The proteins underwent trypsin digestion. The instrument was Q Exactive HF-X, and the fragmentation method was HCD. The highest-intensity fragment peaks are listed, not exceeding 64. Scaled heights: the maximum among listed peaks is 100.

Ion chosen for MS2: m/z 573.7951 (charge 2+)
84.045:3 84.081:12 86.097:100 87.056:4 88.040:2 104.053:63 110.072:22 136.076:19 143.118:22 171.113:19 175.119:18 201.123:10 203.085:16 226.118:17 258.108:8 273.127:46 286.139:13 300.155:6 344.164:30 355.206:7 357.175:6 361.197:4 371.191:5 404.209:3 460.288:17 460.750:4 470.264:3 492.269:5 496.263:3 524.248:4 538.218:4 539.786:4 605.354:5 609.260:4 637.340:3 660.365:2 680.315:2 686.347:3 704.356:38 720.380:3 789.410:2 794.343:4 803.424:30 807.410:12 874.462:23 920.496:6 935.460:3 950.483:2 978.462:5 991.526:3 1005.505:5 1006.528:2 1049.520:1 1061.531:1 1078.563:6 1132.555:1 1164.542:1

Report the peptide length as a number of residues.
Peptide length = 10 residues.

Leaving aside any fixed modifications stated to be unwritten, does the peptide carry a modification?
Yes; acetylation on the N-terminus.

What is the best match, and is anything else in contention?
[Acetyl]-VMAVEDSVVR
How sure: 0.99
Also possible: n/a

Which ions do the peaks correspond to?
[(104.053, "immonium M"), (273.127, "b2"), (704.356, "y6"), (344.164, "b3"), (803.424, "y7"), (874.462, "y8"), (175.119, "y1"), (460.288, "y4"), (203.085, "internal MA"), (300.155, "internal AVE"), (1005.505, "y9"), (686.347, "y6-H2O"), (84.045, "immonium E-H2O"), (88.040, "immonium D")]
Probable co-eluting peptide: VADALANAAGHLDDLPGALSALSDLHAHK/5 at m/z 573.50, with b2 171.113, b3 286.139, y3 355.206, b4 357.175, b5 470.264, y4 492.269, y5 605.354, y6 720.380, y7 807.410, y8 920.496, y9 991.526, y10 1078.563